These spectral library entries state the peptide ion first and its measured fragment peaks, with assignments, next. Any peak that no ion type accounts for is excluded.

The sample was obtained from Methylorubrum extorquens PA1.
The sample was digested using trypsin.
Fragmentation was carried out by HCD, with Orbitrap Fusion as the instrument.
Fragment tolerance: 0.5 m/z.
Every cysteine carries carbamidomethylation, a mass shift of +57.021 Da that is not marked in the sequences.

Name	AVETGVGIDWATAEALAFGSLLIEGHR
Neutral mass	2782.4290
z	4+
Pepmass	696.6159
              mass relative abundance                ion
            143.28                100                 a2
            159.10                 54             imm. W
            171.20                 57                 b2
            369.17                 62                 y3
            401.22                 35                 b4
            458.19                 42                 b5
            498.24                 46                 y4
            656.96                 40            y12(2+)
            724.51                 43                 y6
            843.12                 81            y16(2+)
            981.75                 38                 y9
            982.65                 28             y9 M+1
           1128.63                 31                y10
$$$$
Reliability: almost certain

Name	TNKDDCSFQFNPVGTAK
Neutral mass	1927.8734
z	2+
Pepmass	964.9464
              mass relative abundance                ion
            129.17                 29              y1-18
            147.31                  9                 y1
            319.30                 16                 y3
            358.24                 10              y4-18
            376.26                 32                 y4
            475.20                 11                 y5
            556.27                 11              b5-18
            572.29                 65                 y6
            573.26                 16             y6 M+1
            686.54                 17                 y7
            833.52                 15                 y8
            857.69                 60            y15(2+)
            914.43                 17            y16(2+)
            956.36                100      parent-18(2+)
            968.51                  8                 b8
           1096.43                 13                 b9
           1195.73                  9                y11
           1243.47                 12                b10
           1355.74                 22                y12
           1357.58                 30                b11
           1585.73                 22                y14
$$$$
Reliability: almost certain